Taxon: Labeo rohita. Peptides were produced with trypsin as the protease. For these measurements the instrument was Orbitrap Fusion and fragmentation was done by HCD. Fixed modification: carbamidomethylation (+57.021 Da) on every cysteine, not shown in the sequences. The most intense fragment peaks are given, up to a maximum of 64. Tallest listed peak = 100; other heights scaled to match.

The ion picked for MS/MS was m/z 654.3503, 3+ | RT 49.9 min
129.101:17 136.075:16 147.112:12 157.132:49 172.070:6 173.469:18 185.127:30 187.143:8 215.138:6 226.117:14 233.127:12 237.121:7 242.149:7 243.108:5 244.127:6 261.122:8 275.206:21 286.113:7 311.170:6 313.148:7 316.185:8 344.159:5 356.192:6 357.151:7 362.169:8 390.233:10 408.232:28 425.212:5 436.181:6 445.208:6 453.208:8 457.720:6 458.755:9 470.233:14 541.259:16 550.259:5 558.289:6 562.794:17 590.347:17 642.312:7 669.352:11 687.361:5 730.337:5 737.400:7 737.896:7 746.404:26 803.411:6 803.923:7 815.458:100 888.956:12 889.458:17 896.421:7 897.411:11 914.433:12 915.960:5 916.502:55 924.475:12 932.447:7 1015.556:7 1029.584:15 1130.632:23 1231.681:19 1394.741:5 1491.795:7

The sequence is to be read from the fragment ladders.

The neutral mass of the precursor (m/z 654.3503, 3+) is 1960.029 Da.

The y series is read from the C-terminus and starts from water plus a proton (19.018):
y1 147.112: +128.094 = K
y2 275.206: +128.094 = K
y3 390.233: +115.027 = D
y5 590.347: +200.114 = a gap consistent with L/I + S, or T + V
y7 815.458: +225.111 = a gap consistent with P + Q
y8 916.502: +101.044 = T
y9 1029.584: +113.082 = L/I
y10 1130.632: +101.048 = T
y11 1231.681: +101.049 = T
y12 1394.741: +163.060 = Y
y13 1491.795: +97.054 = P
From the final y ion to the whole peptide (MH+): 469.24 = a stretch that the mass alone does not identify

In the b series, reading runs from the N-terminus and begins at a proton (1.007):
b2 185.127: +184.120 = a gap consistent with A + L/I
b3 242.149: +57.022 = G
b4 356.192: +114.043 = N
b5 470.233: +114.041 = N
b? 932.447: +462.214 = a stretch that the mass alone does not identify

Partial sequence: [184.120]GNNPYTTLT[225.111][200.114]DKK. L is written for L/I.

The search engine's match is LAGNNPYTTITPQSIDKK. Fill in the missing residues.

LA weighs 184.121, for the gap of 184.120.
PQ weighs 225.111, for the gap of 225.111.
SI weighs 200.116, for the gap of 200.114.
Peptide mass: 1960.027 Da (calculated).

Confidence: 0.99
Fragment assignments:
mz,ion
129.101,y1-H2O
136.075,imm. Y
147.112,y1
157.132,a2
172.070,int. GN
185.127,b2
187.143,int. TI-CO
215.138,int. TI
226.117,int. PQ
233.127,int. PY-CO
242.149,b3
243.108,int. AGN
244.127,int. DK
261.122,int. PY
275.206,y2
286.113,int. GNN
313.148,int. PQS
316.185,int. TTI
344.159,int. PYT-H2O
356.192,b4
357.151,int. AGNN
362.169,int. PYT
390.233,y3
408.232,y7²⁺
453.208,b5-NH3
458.755,y8²⁺
470.233,b5
541.259,int. PQSID
550.259,b6-NH3
590.347,y5
669.352,int. PQSIDK
737.400,y13-H2O²⁺
737.896,y13-NH3²⁺
746.404,y13²⁺
815.458,y7
888.956,y16²⁺
889.458,y16²⁺+i
914.433,b9-H2O
915.960,y17-NH3²⁺
916.502,y8
924.475,y17²⁺
932.447,b9
1029.584,y9
1130.632,y10
1231.681,y11
1394.741,y12
1491.795,y13